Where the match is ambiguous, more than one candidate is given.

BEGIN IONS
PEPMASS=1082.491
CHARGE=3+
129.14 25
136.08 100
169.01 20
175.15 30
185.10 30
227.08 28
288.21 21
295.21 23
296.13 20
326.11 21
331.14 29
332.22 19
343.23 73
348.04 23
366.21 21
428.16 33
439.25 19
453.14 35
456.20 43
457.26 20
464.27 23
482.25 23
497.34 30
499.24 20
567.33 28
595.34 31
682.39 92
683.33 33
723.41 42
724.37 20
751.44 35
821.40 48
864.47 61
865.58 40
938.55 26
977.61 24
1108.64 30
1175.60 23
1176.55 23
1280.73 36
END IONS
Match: KLEGS[+79.9663]PEPPEEPGPNTQGDMLLS[+79.9663]PELPAR
Probability correct: 0.99
Also possible: none
Monoisotopic mass: 3244.4400 Da; Observed mass: 3244.451 Da; Order taken from the database: K1-G4, P6-E7, P8-P12, G13-S23, P24-E25, P27-A28
Peaks accounted for:
* 175.15 = y1
* 326.11 = y3-17
* 343.23 = y3
* 428.16 = b4
* 439.25 = y4-17
* 456.20 = y4
* 497.34 = b5-98
* 567.33 = y5-18
* 595.34 = b5
* 682.39 = y6
* 683.33 = y6 isotope
* 723.41 = b7-98
* 724.37 = b7-98 isotope
* 751.44 = y7-98
* 821.40 = b7
* 864.47 = y8-98
* 865.58 = y8-98 isotope
* 938.55 = y17^2+
* 977.61 = y9-98
* 1108.64 = y10-98
* 1175.60 = b11-98
* 1280.73 = y12-98

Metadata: Sample: Mus musculus. Note that the instrument was Orbitrap Fusion Lumos. Fragments were measured at unit resolution, so match them within 0.5 m/z.